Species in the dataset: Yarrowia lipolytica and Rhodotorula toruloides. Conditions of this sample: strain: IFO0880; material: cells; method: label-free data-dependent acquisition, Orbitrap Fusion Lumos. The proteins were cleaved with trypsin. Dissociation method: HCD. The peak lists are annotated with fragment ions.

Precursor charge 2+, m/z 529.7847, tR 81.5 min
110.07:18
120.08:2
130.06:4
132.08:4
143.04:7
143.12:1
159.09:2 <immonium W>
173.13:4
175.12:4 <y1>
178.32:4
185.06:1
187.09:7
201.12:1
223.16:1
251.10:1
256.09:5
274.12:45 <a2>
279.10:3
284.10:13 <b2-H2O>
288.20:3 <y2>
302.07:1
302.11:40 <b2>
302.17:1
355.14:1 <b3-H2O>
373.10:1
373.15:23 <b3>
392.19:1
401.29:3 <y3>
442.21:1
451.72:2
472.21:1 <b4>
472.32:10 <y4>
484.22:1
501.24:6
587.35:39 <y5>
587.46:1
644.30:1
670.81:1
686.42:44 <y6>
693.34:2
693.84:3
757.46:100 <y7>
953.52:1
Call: DWAVDALLR (99%)
Precursor error: -0.8 ppm
Matched intensity: 78%
Bond coverage: 7 of 8